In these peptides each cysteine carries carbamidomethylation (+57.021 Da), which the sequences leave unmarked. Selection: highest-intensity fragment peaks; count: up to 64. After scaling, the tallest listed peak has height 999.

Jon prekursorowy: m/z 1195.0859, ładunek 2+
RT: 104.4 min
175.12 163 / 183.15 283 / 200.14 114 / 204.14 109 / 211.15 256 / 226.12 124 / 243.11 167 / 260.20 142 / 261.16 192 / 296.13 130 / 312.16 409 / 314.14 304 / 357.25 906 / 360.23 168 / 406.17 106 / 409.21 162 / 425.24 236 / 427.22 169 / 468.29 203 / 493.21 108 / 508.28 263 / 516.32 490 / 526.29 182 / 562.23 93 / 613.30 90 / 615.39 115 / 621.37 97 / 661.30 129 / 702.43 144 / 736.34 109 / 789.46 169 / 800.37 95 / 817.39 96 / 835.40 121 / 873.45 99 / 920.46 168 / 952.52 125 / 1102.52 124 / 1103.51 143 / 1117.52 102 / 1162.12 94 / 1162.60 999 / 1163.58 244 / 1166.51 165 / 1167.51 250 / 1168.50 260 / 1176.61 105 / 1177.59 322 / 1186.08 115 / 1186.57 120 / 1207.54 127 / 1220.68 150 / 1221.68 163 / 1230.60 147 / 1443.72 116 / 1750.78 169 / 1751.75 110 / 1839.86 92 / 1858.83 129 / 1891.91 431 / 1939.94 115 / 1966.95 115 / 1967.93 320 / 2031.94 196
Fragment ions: 175.12 y(1) | 296.13 b(3)-H2O | 314.14 b(3) | 409.21 b(4)-H2O | 427.22 b(4) | 873.45 y(8) | 1117.52 y(10) | 1186.08 parent-H2O^2 | 1186.57 parent-NH3^2 | 1230.60 y(11) | 1443.72 y(13) | 1891.91 y(17)
Call: [+26.0157]-EGTIAPTSYNVIEDTTGLNPDR (0.40)

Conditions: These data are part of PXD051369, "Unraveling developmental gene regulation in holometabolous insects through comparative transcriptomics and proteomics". The sample was obtained from Bombyx mori. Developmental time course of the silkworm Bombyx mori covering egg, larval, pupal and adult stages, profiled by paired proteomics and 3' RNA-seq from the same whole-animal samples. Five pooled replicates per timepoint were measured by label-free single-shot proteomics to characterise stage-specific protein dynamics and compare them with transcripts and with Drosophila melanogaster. Sample details: material: whole animal; time: egg, freshly laid (white); stage: egg. Protease for the digest: trypsin. Instrument and fragmentation method: Orbitrap Exploris 480, HCD.